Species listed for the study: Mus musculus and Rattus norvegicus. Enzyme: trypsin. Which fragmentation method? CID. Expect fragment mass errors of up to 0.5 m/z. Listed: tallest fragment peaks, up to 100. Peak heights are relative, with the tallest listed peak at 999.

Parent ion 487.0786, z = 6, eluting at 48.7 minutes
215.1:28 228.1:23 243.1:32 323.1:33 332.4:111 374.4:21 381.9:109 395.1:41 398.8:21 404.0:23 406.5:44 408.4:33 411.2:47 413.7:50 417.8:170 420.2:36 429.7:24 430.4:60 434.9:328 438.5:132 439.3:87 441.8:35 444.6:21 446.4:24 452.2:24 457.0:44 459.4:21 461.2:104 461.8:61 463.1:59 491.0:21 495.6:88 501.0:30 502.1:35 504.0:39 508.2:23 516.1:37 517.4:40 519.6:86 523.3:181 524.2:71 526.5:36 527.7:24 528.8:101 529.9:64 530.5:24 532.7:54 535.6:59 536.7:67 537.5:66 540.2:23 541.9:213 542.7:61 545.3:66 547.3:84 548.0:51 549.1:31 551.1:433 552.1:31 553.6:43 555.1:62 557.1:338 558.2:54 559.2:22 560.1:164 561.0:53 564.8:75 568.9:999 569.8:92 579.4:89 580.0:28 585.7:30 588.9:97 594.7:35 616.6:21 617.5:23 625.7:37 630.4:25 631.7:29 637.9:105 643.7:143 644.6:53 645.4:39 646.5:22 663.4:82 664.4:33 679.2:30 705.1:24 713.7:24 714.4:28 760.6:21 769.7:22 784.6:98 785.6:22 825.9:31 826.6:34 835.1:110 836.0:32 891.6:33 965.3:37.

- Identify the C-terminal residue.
  K, lysine.

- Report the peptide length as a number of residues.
  Residues: 24.

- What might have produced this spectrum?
  LEERYDDLKEEM(ox)TLM(ox)LNVPKPGHK
Probability correct: 0.99

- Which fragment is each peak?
  - 243.1: b2
- 332.4: y6²⁺
- 381.9: y7²⁺
- 461.2: b7²⁺
- 495.6: y9²⁺
- 523.3: b12³⁺
- 557.1: b13³⁺
- 568.9: y10²⁺
- 643.7: b15³⁺
- 663.4: y6
- 664.4: y6 iso1
- 784.6: b12²⁺
- 835.1: b13²⁺

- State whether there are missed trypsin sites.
  Missed sites: 2, after R4 and K9.

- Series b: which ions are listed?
  b2, b7, b12, b13 and b15.

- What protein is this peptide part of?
  Unconventional myosin-Va (Myo5a, Q99104, Mus musculus), residues 1088 to 1111; it is shared, with other genes numbering 1.